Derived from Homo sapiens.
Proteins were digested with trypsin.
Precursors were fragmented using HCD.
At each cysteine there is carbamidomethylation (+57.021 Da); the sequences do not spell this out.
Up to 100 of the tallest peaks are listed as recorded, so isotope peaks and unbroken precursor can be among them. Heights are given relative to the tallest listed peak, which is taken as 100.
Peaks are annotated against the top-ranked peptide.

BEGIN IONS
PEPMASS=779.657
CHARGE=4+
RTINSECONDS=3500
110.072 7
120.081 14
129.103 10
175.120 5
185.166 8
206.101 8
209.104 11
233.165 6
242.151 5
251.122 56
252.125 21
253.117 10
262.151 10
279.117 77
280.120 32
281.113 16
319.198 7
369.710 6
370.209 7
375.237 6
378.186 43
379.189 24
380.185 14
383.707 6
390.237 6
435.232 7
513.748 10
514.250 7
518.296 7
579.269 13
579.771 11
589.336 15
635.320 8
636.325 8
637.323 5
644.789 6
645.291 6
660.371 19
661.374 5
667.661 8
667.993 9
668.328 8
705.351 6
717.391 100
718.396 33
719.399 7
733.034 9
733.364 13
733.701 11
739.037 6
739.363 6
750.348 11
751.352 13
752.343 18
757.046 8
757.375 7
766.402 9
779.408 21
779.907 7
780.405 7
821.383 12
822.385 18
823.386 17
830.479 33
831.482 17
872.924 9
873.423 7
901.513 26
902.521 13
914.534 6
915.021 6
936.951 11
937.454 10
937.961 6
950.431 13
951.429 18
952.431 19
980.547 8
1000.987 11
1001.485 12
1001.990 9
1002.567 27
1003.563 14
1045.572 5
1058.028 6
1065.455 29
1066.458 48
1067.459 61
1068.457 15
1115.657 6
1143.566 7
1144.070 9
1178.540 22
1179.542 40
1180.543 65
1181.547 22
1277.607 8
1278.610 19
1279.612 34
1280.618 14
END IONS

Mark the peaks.
717.391: y8; 830.479: y9; 718.396: y8 M+1; 1002.567: y11; 901.513: y10; 660.371: y7; 752.343: b13++; 831.482: y9 M+1; 589.336: y6; 1003.563: y11 M+1; 579.269: b10++; 902.521: y10 M+1; 1001.485: b17++ M+1; 936.951: b16++; 1000.987: b17++; 579.771: b10++ M+1; 209.104: b2; 513.748: b9++; 937.454: b16++ M+1; 129.103: y1-H2O; 1144.070: b20++ M+1; 766.402: b7; 667.993: b17+++ M+1; 1001.990: b17++ M+2; 872.924: b15++; 668.328: b17+++ M+2; 667.661: b17+++; 1143.566: b20++; 518.296: y5; 370.209: IQQ internal; 719.399: y8 M+2; 873.423: b15++ M+1; 110.072: imm. H; 319.198: y3; 514.250: b9++ M+1; 645.291: b11++ M+1; 1115.657: y12; 390.237: y4; 937.961: b16++ M+2; 705.351: b18+++; 644.789: b11++; 383.707: b7++; 739.037: b19+++; 914.534: y18++; 661.374: y7 M+1; 1045.572: y20++; 242.151: ALG internal

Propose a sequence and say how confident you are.
HAMKQAVMEMMSQKIQQLTALGAAQATAK
Conf.: 99%
Alternative assignments: none found

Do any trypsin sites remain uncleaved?
After K4 and K14; 2 in total.